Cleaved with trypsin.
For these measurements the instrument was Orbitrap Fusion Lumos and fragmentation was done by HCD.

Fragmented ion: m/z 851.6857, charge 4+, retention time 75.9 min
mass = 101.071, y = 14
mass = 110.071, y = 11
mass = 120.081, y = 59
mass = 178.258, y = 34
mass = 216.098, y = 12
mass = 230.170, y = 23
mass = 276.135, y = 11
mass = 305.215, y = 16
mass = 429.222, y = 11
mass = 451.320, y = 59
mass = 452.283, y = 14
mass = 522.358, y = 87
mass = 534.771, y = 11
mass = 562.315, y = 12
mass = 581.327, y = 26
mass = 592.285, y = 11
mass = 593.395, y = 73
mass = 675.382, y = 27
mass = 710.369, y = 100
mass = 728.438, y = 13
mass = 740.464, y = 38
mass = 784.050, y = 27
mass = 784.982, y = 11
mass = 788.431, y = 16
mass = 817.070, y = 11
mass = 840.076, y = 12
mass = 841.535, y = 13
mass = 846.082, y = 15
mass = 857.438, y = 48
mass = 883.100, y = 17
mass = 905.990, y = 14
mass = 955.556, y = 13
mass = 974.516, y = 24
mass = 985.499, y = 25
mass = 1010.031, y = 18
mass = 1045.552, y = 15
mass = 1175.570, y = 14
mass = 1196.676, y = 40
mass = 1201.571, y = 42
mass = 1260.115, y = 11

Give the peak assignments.
710.369 is b3, 522.358 is y2, 593.395 is y3, 451.320 is y1, 120.081 is imm. F, 857.438 is b4, 1201.571 is b7, 740.464 is y4, 784.050 is b17³⁺, 581.327 is b2, 985.499 is b5, 974.516 is y14²⁺, 1010.031 is y15²⁺, 305.215 is tag ion, 1045.552 is y16²⁺, 846.082 is b19³⁺, 452.283 is b1, 1175.570 is b17²⁺, 101.071 is imm. Q, 905.990 is y13²⁺, 955.556 is y6, 216.098 is internal-SQ, 817.070 is b18³⁺, 276.135 is internal-FQ, 110.071 is imm. H, 1260.115 is b19-NH3²⁺

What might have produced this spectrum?
* (tmtpro)-FEEFQTDLAAHEERVNEVSQFAAK(tmtpro) (90%)

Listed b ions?
b1, b2, b3, b4, b5, b7, b17, b18 and b19.

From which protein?
Spectrin alpha chain, non-erythrocytic 1 (Sptan1, P16546), residues 191 to 214.